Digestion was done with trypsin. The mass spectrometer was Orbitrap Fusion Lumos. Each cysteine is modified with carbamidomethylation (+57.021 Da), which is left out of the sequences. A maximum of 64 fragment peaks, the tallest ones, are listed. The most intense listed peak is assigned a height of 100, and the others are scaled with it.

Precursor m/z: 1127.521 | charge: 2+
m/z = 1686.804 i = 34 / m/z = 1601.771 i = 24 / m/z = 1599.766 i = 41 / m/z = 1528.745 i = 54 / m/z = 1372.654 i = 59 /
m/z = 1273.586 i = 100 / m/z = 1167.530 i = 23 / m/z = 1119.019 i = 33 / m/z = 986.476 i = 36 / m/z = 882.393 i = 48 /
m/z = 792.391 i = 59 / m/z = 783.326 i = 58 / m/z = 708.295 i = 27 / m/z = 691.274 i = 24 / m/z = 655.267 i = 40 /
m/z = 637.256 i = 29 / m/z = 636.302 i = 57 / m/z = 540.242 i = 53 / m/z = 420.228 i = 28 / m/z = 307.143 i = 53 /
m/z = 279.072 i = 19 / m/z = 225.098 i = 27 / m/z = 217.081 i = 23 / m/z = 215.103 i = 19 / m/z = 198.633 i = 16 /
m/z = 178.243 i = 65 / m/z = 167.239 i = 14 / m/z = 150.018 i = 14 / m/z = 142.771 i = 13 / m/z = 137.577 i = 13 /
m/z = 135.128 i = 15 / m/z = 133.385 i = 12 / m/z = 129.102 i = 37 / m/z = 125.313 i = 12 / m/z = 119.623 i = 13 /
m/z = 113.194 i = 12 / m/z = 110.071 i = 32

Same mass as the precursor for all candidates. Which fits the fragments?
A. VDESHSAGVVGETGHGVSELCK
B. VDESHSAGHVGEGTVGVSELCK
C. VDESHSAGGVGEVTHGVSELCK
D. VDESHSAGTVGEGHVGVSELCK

It's A: VDESHSAGVVGETGHGVSELCK. Matching the b and y ions to the spectrum gives 15 for A, 10 for B, 10 for C and 10 for D.

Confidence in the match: 0.99
Marked peaks:
- y2, 307.143
- y3, 420.228
- y5, 636.302
- y7, 792.391
- y9, 986.476
- y12, 1273.586
- y13, 1372.654
- y15, 1528.745
- y16, 1599.766
- y17, 1686.804
- b2, 215.103
- b6, 655.267
- b8, 783.326
- b9, 882.393
- b12, 1167.530
- y1-H2O, 129.102
- b6-H2O, 637.256
- b7-H2O, 708.295
- parent-NH3++, 1119.019
- internal ES, 217.081
- internal SH, 225.098
- imm H, 110.071